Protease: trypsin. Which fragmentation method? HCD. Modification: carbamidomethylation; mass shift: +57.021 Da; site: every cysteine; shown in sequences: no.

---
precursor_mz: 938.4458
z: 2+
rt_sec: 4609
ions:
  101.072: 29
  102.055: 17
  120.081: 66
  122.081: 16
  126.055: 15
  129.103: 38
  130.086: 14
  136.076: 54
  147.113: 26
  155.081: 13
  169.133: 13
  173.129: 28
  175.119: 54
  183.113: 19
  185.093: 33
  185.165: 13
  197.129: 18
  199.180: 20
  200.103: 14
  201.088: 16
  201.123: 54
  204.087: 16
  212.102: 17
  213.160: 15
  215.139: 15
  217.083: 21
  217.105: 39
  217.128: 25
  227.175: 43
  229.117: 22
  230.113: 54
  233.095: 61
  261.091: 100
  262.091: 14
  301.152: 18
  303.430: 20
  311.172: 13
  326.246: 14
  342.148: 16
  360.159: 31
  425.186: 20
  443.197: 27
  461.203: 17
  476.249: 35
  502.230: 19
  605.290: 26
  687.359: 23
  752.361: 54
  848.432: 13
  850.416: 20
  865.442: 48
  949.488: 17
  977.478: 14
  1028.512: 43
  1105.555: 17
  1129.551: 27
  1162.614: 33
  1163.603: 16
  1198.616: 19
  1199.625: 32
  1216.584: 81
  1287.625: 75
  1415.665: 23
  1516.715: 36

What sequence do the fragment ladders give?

The precursor sits at m/z 938.4458 with charge 2+, so the neutral mass is 1874.877 Da.

The y series is read from the C-terminus and starts from water plus a proton (19.018):
y1 175.119: +156.101 = R
y(n) 476.249: +301.130 = a gap, left open
y(n) 605.290: +129.041 = E
y(n) 752.361: +147.071 = F
y(n) 865.442: +113.081 = L/I
y(n) 1028.512: +163.070 = Y
y(n) 1129.551: +101.039 = T
y(n) 1216.584: +87.033 = S
y(n) 1287.625: +71.041 = A
y(n) 1415.665: +128.040 = Q
y(n) 1516.715: +101.050 = T
Beyond the last y ion, up to the whole peptide (MH+): 359.17 = a gap, left open

Reading the b ions from the N-terminus, with a proton (1.007) as the start:
b2 261.091: +260.084 = possibly E + M
b3 360.159: +99.068 = V
b4 461.203: +101.044 = T

Partial sequence: [260.084 Da]VTQASTYLFE[301.130 Da]R. Leu and Ile weigh the same, so both are written L.

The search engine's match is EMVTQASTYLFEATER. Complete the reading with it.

- EM: calculated 260.083, observed 260.084
- ATE: calculated 301.127, observed 301.130
The peptide's calculated mass is 1874.872 Da.

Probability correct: 0.99
Identified fragments: 261.091 [b2+]; 1216.584 [y10+]; 1287.625 [y11+]; 120.081 [Imm-F]; 233.095 [a2+]; 201.123 [internal VT]; 136.076 [Imm-Y]; 175.119 [y1+]; 230.113 [internal TQ]; 752.361 [y6+]; 865.442 [y7+]; 1028.512 [y8+]; 1516.715 [y13+]; 476.249 [y4+]; 360.159 [b3+]; 101.072 [Imm-Q]; 173.129 [internal VT-CO]; 1129.551 [y9+]; 443.197 [b4-H2O+]; 605.290 [y5+]; 1415.665 [y12+]; 183.113 [internal VT-H2O]; 301.152 [internal TQA]; 102.055 [a1+]; 212.102 [internal TQ-H2O]; 461.203 [b4+]; 342.148 [b3-H2O+]; 201.088 [internal EA]; 200.103 [internal QA]